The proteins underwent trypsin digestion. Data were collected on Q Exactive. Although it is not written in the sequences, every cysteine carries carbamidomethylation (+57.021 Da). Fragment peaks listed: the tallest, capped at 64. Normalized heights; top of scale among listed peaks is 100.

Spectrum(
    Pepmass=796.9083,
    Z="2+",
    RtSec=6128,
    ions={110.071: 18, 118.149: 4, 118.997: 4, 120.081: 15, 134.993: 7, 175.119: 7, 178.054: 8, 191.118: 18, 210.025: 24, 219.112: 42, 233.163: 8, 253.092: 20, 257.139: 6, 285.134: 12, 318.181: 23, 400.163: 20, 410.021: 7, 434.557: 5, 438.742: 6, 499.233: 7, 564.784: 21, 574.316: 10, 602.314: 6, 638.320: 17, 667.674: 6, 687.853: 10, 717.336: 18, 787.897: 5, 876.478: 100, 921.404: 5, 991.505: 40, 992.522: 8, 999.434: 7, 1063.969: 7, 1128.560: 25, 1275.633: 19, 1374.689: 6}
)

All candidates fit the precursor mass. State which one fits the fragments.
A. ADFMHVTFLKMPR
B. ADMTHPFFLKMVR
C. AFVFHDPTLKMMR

AFVFHDPTLKMMR, labeled C.

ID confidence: secure
Annotation:
immonium H 110.071
immonium F 120.081
y1 175.119
a2 191.118
b2 219.112
int HD 253.092
int FH-CO 257.139
int FH 285.134
b3 318.181
int FHD 400.163
y7^2 438.742
int VFHD 499.233
y9^2 564.784
a5 574.316
b5 602.314
y10^2 638.320
y11^2 687.853
b6 717.336
precursor-H2O^2 787.897
y7 876.478
y8 991.505
y9 1128.560
y10 1275.633
y11 1374.689